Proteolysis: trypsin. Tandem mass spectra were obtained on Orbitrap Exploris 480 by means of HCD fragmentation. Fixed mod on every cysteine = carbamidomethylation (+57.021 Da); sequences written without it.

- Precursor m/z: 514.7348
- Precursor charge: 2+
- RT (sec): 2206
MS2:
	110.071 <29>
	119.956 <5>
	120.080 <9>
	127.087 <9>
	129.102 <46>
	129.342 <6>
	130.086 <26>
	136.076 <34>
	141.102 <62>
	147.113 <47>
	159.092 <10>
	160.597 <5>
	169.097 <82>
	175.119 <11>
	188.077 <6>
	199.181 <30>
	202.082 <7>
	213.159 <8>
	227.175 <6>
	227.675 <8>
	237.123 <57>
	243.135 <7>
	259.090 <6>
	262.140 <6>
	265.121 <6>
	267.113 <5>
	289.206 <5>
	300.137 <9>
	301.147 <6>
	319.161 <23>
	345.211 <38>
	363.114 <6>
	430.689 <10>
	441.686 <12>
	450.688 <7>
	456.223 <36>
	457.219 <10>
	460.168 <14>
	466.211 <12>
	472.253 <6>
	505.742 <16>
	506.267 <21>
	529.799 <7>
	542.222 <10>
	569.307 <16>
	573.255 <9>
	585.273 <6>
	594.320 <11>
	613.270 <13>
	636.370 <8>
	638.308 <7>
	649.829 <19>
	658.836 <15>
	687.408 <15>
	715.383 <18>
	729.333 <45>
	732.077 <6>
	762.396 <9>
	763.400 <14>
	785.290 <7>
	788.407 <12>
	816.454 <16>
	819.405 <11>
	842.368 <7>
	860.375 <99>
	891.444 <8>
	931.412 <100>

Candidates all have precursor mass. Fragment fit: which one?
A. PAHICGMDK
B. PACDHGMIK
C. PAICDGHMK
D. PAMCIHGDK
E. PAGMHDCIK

Answer: D
Tally of matched b and y ions: 8 for A, 7 for B, 7 for C, 15 for D and 7 for E.

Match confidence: 99%
Peaks accounted for: 147.113 y1 +K; 262.140 y2 +D; 319.161 y3 +G; 456.223 y4 +H; 569.307 y5 +I; 729.333 y6 +C; 860.375 y7 +M; 430.689 y7^2; 931.412 y8 +A; 466.211 y8^2; 169.097 b2 +PA; 300.137 b3 +M; 460.168 b4 +C; 573.255 b5 +I; 441.686 b8^2 +HGD; 129.102 y1-18; 130.086 y1-17; 301.147 y3-18; 842.368 y7-18; 141.102 a2; 363.114 int. AMC; 542.222 int. MCIH; 110.071 immonium H